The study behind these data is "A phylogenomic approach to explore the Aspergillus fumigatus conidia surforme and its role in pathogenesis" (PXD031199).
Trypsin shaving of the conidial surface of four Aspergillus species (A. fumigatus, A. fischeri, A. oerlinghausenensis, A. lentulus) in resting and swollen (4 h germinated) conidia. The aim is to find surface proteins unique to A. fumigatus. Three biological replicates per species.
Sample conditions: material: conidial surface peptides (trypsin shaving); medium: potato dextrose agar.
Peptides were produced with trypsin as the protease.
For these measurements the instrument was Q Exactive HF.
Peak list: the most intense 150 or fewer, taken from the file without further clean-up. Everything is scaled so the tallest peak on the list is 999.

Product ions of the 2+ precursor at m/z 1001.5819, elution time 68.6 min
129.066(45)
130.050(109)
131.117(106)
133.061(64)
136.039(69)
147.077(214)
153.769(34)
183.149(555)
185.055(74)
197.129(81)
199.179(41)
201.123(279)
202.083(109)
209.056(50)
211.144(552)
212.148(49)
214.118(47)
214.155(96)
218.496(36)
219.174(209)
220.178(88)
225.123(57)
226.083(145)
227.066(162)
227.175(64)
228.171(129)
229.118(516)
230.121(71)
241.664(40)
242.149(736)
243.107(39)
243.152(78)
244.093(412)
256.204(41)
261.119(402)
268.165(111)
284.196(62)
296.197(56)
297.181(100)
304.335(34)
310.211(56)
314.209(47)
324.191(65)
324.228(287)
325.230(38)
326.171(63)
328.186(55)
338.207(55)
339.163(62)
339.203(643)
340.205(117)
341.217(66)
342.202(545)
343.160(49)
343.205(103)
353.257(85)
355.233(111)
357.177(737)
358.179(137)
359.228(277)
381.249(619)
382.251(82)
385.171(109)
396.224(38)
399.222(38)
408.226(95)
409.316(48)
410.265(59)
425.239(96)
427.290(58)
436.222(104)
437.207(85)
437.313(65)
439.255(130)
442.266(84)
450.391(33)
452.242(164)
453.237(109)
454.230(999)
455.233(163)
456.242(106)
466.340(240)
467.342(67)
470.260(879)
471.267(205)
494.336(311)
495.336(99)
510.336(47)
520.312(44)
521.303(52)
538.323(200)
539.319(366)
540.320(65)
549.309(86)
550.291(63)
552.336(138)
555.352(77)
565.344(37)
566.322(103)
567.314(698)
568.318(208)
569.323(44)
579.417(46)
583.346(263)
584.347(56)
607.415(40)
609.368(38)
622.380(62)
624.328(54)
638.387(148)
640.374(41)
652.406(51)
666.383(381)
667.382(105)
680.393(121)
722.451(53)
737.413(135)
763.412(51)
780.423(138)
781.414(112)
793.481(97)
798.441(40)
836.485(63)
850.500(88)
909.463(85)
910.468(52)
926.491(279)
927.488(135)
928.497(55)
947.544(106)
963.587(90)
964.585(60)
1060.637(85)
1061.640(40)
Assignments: 129.07 -> y1-18, 130.05 -> y1-17, 147.08 -> y1, 201.12 -> a2, 229.12 -> b2, 230.12 -> b2 13C, 243.11 -> y2-18, 244.09 -> y2-17, 261.12 -> y2, 268.17 -> int GIP, 284.20 -> int IIG, 314.21 -> a3, 324.19 -> b3-18, 324.23 -> int IPI, 325.23 -> int IPI 13C, 328.19 -> int DLV, 339.20 -> int QIP, 340.21 -> int QIP 13C, 342.20 -> b3, 343.16 -> y3-17, 343.21 -> b3 13C, 355.23 -> int LQI, 357.18 -> int DLQ, 358.18 -> int DLQ 13C, 381.25 -> int PIIG, 382.25 -> int PIIG 13C, 437.31 -> int IPII, 442.27 -> a4, 453.24 -> b4-17, 454.23 -> int PIQD, 455.23 -> int PIQD 13C, 456.24 -> y4-17, 470.26 -> b4, 471.27 -> b4 13C, 494.34 -> int PIIGI, 495.34 -> int PIIGI 13C, 555.35 -> a5, 566.32 -> b5-17, 567.31 -> int PIQDL, 568.32 -> int PIQDL 13C, 569.32 -> int PIQDL 13C2, 583.35 -> b5, 584.35 -> b5 13C, 652.41 -> a6, 666.38 -> int PIQDLV, 667.38 -> int PIQDLV 13C, 680.39 -> b6, 793.48 -> b7, 909.46 -> y8-17, 910.47 -> y8-17 13C, 926.49 -> y8, 927.49 -> y8 13C, 928.50 -> y8 13C2, 963.59 -> b9, 964.59 -> b9 13C
Best candidate: LDLQIPIIGIPIQDLVNQ (99%)
Elemental formula: C92H156N22O27
Share of listed intensity explained: 59%
Cleavages seen: 10 of 17
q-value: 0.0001
Source protein: Hydrophobin (AFUB_057130, B0Y4B1)
Residues: 108-125
Observed mass: 2001.149 Da
Stretches of unproven order: L1-D2, I8-G9, P11-V16